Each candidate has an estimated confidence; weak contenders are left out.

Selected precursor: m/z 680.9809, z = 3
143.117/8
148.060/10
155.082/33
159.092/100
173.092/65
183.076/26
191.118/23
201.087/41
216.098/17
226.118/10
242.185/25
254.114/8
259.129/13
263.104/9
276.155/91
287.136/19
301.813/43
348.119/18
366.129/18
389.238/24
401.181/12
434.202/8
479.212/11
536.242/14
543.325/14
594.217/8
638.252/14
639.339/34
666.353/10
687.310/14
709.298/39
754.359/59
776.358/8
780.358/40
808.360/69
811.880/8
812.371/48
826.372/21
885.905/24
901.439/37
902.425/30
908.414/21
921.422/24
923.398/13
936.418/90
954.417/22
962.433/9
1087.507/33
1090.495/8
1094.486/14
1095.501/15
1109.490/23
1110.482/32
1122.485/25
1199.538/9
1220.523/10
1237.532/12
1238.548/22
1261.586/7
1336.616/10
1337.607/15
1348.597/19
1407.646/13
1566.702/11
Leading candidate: EAAFSQAVQWFDSYLKE and a sodium ion in place of a proton (+21.982 Da), position not fixed by the fragments
ID confidence: 90%
Alternative assignments: none close
Peak assignments:
148.060	y1
159.092	imm(W)
173.092	a2
183.076	b2-H2O
201.087	b2
254.114	b3-H2O
259.129	y2-NH3
276.155	y2
287.136	internal SQA
389.238	y3
401.181	b4-H2O
434.202	internal AFSQ
639.339	y5
687.310	b7-H2O
776.358	y6
811.880	y13++
923.398	y7
1109.490	y8
1220.523	y9-NH3
1237.532	y9
1336.616	y10
1407.646	y11

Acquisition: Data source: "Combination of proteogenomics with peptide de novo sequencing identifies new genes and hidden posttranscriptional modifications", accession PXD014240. Taxon: Sordaria macrospora. Sample conditions: strain: R19027 (wild type); genotype: wild type; genome: PRJNA391581; material: mycelium; time: 7 days; medium: BMM liquid medium; method: trypsin digestion, pH 8. Peptides were produced with trypsin as the protease.